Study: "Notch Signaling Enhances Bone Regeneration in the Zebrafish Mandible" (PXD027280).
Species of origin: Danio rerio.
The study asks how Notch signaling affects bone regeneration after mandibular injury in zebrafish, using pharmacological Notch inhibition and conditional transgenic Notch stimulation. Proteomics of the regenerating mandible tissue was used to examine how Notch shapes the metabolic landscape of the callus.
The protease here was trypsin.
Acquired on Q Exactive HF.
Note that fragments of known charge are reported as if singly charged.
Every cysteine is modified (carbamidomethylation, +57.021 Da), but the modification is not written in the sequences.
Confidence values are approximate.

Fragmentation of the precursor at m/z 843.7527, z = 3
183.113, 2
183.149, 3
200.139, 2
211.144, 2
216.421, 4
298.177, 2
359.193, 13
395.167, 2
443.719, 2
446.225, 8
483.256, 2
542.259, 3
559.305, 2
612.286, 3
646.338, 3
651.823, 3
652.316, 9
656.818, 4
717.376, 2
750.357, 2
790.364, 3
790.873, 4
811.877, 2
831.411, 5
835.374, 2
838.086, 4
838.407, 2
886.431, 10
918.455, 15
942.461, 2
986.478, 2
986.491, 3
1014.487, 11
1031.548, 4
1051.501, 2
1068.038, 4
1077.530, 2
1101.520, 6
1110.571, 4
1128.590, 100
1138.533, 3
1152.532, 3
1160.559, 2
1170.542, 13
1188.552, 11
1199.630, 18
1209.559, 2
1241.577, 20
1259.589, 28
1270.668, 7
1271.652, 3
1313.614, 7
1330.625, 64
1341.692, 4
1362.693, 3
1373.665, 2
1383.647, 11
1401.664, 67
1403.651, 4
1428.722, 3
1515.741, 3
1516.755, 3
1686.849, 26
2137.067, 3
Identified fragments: [(1128.590, "y11"), (1401.664, "b13"), (1330.625, "b12"), (1259.589, "b11"), (1241.577, "b11-H2O"), (1199.630, "y12"), (918.455, "y9"), (359.193, "y3"), (1170.542, "b10-H2O"), (1188.552, "b10"), (1014.487, "b8"), (1383.647, "b13-H2O"), (886.431, "b7"), (652.316, "b5"), (446.225, "y4"), (1313.614, "b12-NH3"), (1270.668, "y13"), (1101.520, "b9"), (1031.548, "y10"), (656.818, "b12-H2O(2+)"), (838.086, "precursor-NH3(3+)"), (1110.571, "y11-H2O"), (1341.692, "y14"), (1068.038, "y21(2+)"), (646.338, "y6"), (183.149, "int PL-CO"), (1428.722, "y15"), (542.259, "b9-H2O(2+)"), (986.491, "a8"), (1160.559, "a10"), (717.376, "y7"), (1373.665, "a13"), (559.305, "y5"), (483.256, "int PLSNA"), (395.167, "b3"), (211.144, "int PL"), (942.461, "b18(2+)"), (298.177, "int PLS"), (443.719, "b7(2+)"), (1077.530, "b21-NH3(2+)")]
Assignment: (ac)-SQHTRPHQSSAAAPLSNASLSPDK (0.99)
PTMs: acetylation on the N-terminus
Calculated mass: 2528.2368 Da
Mass error: -0.2 ppm
Share of listed intensity explained: 84%
Backbone bonds with an ion: 16 of 23
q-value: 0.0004
Protein: Filamin-A isoform X1 (flna, A0A8M3AYA1)
Protein positions: 2-25
Organism: Danio rerio
Neutral mass: 2528.236 Da
Order not fixed by the main ion series: S1-H3, T4-R5, P6-H7, S16-N17, P22-K24